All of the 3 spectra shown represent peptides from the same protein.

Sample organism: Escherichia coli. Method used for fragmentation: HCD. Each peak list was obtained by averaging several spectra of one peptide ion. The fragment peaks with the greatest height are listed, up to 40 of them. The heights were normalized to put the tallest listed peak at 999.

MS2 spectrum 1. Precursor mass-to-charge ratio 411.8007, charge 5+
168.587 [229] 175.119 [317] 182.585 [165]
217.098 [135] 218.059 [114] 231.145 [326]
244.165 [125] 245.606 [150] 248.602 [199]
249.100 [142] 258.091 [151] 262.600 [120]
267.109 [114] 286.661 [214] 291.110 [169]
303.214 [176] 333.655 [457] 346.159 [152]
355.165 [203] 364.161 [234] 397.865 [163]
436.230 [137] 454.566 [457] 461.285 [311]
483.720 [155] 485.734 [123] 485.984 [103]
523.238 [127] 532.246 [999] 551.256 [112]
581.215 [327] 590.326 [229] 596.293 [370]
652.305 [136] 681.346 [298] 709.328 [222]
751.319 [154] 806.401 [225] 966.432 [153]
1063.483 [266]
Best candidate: PEHC[Carbamidomethyl]GIGIKPC[Carbamidomethyl]SEEGTKR
ID confidence: 0.99
Not ruled out: n/a
Annotated peaks:
168.587 [229](?) 175.119 [317](y1) 182.585 [165](b3²⁺)
217.098 [135](?) 218.059 [114](internal C[Carbamidomethyl]G) 231.145 [326](y4²⁺)
244.165 [125](?) 245.606 [150](?) 248.602 [199](?)
249.100 [142](internal EH-H2O) 258.091 [151](internal PC[Carbamidomethyl]) 262.600 [120](b4²⁺)
267.109 [114](internal EH) 286.661 [214](y5-H2O²⁺) 291.110 [169](b5²⁺)
303.214 [176](y2) 333.655 [457](?) 346.159 [152](?)
355.165 [203](y9³⁺) 364.161 [234](b3) 397.865 [163](y10³⁺)
436.230 [137](?) 454.566 [457](y12³⁺) 461.285 [311](y4)
483.720 [155](y8²⁺) 485.734 [123](?) 485.984 [103](?)
523.238 [127](y9-H2O²⁺) 532.246 [999](y9²⁺) 551.256 [112](?)
581.215 [327](b5) 590.326 [229](y5) 596.293 [370](y10²⁺)
652.305 [136](?) 681.346 [298](y12²⁺) 709.328 [222](?)
751.319 [154](b7) 806.401 [225](y7) 966.432 [153](y8)
1063.483 [266](y9)

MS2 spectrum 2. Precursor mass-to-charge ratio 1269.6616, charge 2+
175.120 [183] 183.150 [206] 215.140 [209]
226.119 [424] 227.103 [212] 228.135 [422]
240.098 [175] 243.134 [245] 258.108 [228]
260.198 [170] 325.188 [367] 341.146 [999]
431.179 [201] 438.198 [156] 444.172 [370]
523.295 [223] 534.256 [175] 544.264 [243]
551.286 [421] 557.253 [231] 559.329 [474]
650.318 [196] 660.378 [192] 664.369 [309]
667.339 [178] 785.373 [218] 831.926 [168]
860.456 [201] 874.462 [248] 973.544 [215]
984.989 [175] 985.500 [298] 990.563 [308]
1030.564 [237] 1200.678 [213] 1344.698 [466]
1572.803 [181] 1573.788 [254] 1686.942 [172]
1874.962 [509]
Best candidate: PENPIIPYIEGDGIGVDVTPAMLK
ID confidence: 0.99
Not ruled out: n/a
Annotated peaks:
175.120 [183](?) 183.150 [206](?) 215.140 [209](internal IE-CO)
226.119 [424](?) 227.103 [212](b2) 228.135 [422](internal GIG)
240.098 [175](?) 243.134 [245](internal IE) 258.108 [228](?)
260.198 [170](y2) 325.188 [367](internal NPI) 341.146 [999](b3)
431.179 [201](?) 438.198 [156](b4) 444.172 [370](?)
523.295 [223](a5) 534.256 [175](b5-NH3) 544.264 [243](?)
551.286 [421](b5) 557.253 [231](?) 559.329 [474](y5)
650.318 [196](?) 660.378 [192](y6) 664.369 [309](b6)
667.339 [178](?) 785.373 [218](?) 831.926 [168](?)
860.456 [201](?) 874.462 [248](y8) 973.544 [215](y9)
984.989 [175](?) 985.500 [298](?) 990.563 [308](?)
1030.564 [237](y10) 1200.678 [213](y12) 1344.698 [466](?)
1572.803 [181](?) 1573.788 [254](?) 1686.942 [172](?)
1874.962 [509](y18)

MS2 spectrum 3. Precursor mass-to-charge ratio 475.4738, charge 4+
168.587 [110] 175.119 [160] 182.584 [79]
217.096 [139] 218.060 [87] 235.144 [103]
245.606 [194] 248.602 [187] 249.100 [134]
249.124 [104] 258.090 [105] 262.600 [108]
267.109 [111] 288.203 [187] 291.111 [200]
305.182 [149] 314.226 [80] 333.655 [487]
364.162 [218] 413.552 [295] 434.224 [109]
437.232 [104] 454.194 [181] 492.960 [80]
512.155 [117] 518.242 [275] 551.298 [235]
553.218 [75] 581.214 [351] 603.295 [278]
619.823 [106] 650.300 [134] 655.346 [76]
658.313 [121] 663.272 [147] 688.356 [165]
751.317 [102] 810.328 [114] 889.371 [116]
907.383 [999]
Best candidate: PEHC[Carbamidomethyl]GIGIKPC[Carbamidomethyl]SEEGTK
ID confidence: 0.99
Not ruled out: n/a
Annotated peaks:
168.587 [110](?) 175.119 [160](?) 182.584 [79](b3²⁺)
217.096 [139](?) 218.060 [87](internal C[Carbamidomethyl]G) 235.144 [103](?)
245.606 [194](?) 248.602 [187](?) 249.100 [134](internal EH-H2O)
249.124 [104](?) 258.090 [105](internal PC[Carbamidomethyl]) 262.600 [108](b4²⁺)
267.109 [111](internal EH) 288.203 [187](?) 291.111 [200](b5²⁺)
305.182 [149](y3) 314.226 [80](?) 333.655 [487](?)
364.162 [218](b3) 413.552 [295](?) 434.224 [109](y4)
437.232 [104](?) 454.194 [181](y8²⁺) 492.960 [80](?)
512.155 [117](?) 518.242 [275](y9²⁺) 551.298 [235](?)
553.218 [75](a5) 581.214 [351](b5) 603.295 [278](y11²⁺)
619.823 [106](?) 650.300 [134](y6) 655.346 [76](?)
658.313 [121](?) 663.272 [147](?) 688.356 [165](?)
751.317 [102](b7) 810.328 [114](y7) 889.371 [116](y8-H2O)
907.383 [999](y8)

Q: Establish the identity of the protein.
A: Isocitrate dehydrogenase [NADP] (icd, P08200).

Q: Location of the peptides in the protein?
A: PENPIIPYIEGDGIGVDVTPAMLK (24-47), PEHCGIGIKPCSEEGTK (191-207), PEHCGIGIKPCSEEGTKR (191-208).

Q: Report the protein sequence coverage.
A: Together they cover 42 out of 416 residues (10%).